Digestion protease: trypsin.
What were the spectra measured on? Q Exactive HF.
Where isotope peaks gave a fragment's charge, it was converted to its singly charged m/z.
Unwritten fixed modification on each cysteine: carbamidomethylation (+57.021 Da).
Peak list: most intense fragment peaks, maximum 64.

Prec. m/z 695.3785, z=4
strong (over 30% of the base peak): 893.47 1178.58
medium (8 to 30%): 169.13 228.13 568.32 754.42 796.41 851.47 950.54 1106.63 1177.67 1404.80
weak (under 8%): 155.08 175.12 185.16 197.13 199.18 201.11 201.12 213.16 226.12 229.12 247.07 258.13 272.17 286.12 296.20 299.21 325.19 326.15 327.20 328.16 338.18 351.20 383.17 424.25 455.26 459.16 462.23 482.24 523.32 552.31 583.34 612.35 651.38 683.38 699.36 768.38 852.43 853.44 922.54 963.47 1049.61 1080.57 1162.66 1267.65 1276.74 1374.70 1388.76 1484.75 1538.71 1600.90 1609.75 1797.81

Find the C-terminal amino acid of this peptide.
Residue: arginine (R).

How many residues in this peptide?
Its length is 29 residues.

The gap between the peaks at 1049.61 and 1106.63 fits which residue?
The match is glycine (G): gap 57.02, residue mass 57.02.

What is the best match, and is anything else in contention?
- KAVQGGAAAPVVGAVQPVPGMPPMPQAPR, probability 99%

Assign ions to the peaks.
155.08 → int(PG)
169.13 → int(PV-CO)
175.12 → y1
197.13 → int(PV)
226.12 → int(QP)
228.13 → int(VQ)
272.17 → y2
286.12 → int(PGM)
296.20 → int(PVV)
299.21 → b3
325.19 → int(VQP)
326.15 → int(MPP)
327.20 → int(VVGA)
351.20 → int(PVPG)
383.17 → int(PGMP)
424.25 → int(VQPV)
482.24 → int(PVPGM)
523.32 → int(PVVGAV)
568.32 → y5
612.35 → b7
683.38 → b8
699.36 → y6
754.42 → b9
796.41 → y7
851.47 → b10
893.47 → y8
922.54 → a11
950.54 → b11
1049.61 → b12
1106.63 → b13
1177.67 → b14
1178.58 → y11
1276.74 → b15
1374.70 → y13
1404.80 → b16
1600.90 → b18

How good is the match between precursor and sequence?
Computed m/z 695.3781, giving +0.6 ppm error.

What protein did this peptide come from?
U1 small nuclear ribonucleoprotein A (Snrpa, Q62189), residues 129 to 157.

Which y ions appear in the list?
y1, y2, y5, y6, y7, y8, y11 and y13.

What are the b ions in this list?
b3, b7, b8, b9, b10, b11, b12, b13, b14, b15, b16 and b18.